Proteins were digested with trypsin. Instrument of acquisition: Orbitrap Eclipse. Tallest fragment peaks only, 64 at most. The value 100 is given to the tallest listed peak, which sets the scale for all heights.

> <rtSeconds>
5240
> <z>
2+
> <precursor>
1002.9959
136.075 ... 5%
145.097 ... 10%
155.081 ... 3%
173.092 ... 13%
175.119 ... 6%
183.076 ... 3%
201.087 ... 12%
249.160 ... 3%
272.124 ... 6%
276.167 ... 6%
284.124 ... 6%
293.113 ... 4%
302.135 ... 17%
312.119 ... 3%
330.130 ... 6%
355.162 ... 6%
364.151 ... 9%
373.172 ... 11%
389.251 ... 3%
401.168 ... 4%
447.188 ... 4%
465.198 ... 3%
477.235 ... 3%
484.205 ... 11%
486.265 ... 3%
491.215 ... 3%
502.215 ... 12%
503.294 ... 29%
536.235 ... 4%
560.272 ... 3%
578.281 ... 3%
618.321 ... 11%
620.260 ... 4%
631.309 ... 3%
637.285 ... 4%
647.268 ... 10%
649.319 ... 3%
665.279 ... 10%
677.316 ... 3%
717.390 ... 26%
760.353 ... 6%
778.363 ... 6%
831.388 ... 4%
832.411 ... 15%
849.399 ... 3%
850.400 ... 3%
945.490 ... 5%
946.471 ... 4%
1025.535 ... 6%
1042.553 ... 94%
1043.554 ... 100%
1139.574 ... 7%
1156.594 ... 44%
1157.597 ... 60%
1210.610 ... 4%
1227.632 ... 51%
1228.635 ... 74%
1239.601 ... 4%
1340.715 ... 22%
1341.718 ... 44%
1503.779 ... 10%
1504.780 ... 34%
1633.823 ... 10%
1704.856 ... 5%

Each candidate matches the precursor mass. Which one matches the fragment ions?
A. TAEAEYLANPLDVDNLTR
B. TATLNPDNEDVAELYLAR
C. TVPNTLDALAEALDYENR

Selected: A, TAEAEYLANPLDVDNLTR.

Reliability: very high, 99%
Matched peaks: 1043.554 is y9 M+1 | 1042.553 is y9 | 1228.635 is y11 M+1 | 1157.597 is y10 M+1 | 1227.632 is y11 | 1156.594 is y10 | 503.294 is y4 | 717.390 is y6 | 1340.715 is y12 | 302.135 is b3 | 832.411 is y7 | 173.092 is b2 | 502.215 is b5 | 201.087 is int. AE | 373.172 is b4 | 484.205 is b5-18 | 618.321 is y5 | 145.097 is a2 | 1503.779 is y13 | 665.279 is b6 | 647.268 is b6-18 | 364.151 is int. AEY | 1139.574 is y10-17 | 175.119 is y1 | 760.353 is b7-18 | 355.162 is b4-18 | 272.124 is int. AEA | 1025.535 is y9-17 | 284.124 is b3-18 | 276.167 is y2 | 778.363 is b7 | 330.130 is int. EAE | 136.075 is imm. Y | 831.388 is b8-18 | 401.168 is int. AEAE | 293.113 is int. EY | 637.285 is a6 | 1210.610 is y11-17 | 312.119 is int. EAE-18 | 850.400 is b8 M+1 | 849.399 is b8 | 477.235 is int. AEYL | 389.251 is y3 | 155.081 is b2-18 | 183.076 is int. AE-18 | 486.265 is y4-17